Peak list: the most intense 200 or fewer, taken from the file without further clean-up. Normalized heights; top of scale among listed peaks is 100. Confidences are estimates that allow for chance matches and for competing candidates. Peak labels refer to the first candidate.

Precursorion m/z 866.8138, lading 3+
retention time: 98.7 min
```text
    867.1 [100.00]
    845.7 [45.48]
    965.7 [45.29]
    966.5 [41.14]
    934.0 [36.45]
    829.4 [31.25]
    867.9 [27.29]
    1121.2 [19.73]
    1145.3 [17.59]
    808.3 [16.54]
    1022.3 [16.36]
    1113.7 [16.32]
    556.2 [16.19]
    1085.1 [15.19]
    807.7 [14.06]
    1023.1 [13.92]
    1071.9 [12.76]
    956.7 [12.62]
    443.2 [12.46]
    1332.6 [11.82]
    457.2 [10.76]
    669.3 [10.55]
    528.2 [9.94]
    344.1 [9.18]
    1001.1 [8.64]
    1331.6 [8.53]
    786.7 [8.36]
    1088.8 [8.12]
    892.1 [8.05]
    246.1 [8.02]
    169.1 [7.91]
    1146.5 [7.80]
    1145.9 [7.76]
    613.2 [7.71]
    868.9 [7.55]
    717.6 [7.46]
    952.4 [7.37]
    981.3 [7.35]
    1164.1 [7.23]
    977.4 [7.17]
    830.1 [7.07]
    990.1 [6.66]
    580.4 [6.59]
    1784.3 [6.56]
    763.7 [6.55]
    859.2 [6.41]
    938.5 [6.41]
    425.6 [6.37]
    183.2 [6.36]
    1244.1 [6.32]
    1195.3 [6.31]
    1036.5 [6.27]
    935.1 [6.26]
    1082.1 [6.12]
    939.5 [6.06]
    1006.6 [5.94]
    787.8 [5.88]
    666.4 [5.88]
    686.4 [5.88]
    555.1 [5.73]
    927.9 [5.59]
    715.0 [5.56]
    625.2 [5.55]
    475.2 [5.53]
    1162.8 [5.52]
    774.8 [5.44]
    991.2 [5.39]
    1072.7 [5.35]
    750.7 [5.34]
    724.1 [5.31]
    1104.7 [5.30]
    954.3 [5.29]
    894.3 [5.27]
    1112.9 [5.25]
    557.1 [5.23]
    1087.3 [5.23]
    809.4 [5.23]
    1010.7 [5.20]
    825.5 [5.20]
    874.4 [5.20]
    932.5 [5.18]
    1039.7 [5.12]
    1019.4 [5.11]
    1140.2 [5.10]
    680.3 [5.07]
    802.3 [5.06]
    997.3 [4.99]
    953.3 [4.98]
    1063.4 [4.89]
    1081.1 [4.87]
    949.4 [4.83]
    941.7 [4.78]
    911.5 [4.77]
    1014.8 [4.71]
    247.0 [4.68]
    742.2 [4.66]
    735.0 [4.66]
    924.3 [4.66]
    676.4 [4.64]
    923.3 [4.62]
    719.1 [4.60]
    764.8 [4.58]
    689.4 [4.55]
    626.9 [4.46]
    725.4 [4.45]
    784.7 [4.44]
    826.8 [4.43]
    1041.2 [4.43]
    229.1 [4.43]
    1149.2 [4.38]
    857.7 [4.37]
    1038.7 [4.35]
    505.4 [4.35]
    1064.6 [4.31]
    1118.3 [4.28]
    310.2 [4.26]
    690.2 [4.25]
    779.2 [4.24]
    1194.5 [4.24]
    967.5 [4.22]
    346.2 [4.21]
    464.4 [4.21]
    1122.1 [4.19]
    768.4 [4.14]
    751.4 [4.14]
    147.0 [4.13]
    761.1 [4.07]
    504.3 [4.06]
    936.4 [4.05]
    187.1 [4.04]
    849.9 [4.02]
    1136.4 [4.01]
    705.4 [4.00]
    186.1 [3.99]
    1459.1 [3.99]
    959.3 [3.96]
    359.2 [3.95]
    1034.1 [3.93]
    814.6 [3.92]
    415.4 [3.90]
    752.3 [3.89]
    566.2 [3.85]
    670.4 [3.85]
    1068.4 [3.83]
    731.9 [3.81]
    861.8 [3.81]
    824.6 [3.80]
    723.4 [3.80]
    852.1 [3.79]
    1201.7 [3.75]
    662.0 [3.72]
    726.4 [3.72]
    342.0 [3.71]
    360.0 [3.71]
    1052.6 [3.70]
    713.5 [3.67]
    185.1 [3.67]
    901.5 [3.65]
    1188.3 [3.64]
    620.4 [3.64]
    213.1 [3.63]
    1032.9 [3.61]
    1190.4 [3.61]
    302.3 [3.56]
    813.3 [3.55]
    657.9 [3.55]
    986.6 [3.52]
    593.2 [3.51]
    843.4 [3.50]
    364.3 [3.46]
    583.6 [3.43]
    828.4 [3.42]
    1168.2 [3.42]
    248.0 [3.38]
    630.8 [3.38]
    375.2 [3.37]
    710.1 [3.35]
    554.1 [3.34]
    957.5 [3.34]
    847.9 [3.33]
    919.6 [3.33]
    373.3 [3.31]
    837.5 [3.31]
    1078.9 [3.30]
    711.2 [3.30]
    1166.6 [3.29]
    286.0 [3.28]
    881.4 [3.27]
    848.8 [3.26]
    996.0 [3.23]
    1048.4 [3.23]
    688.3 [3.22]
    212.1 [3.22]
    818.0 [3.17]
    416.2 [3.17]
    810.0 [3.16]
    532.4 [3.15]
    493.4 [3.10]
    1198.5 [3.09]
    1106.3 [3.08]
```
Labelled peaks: y1 +K at 147.0, y2 +V at 246.1, y3 +L at 359.2, y9 at 986.6, y12^2+ +LM(+15.99)I at 680.3, y17^2+ at 965.7, y18^2+ +I at 1022.3, y20^2+ +M(+15.99)V at 1145.3, y21^2+ +V at 1194.5, y22^3+ +P at 829.4, b3 +IPV at 310.2, b4 +M(+15.99) at 457.2, b5 +V at 556.2, b6 +I at 669.3, b11^2+ at 620.4, b19^2+ at 1085.1, b21-18^2+ at 1168.2, a5 at 528.2, y17-18^2+ or y17-17^2+ at 956.7, b5 M+1 at 557.1, b6 M+1 at 670.4
Proposed sequence: IPVM(+15.99)VIPTNEELM(+15.99)IARDTLALVK
Match probability: 90%
Molecular formula: C115H200N28O35S2
Intensity explained: 17%
Cleavages seen: 12 of 22
Measured neutral mass: 2597.420 Da
Order not shown by the fragments: P7-E11, L12-I14, A15-L19

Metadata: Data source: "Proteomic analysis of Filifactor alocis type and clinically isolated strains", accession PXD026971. Source organism: Filifactor alocis. Sample conditions: material: cells; medium: fastidious anaerobe agar; time: 3 days; extract: tryptic digest (PreOmics iST). Digestion protease: trypsin. Fragmentation: HCD; instrument: Orbitrap Fusion. The fragment scans are low resolution (about ±0.5 m/z).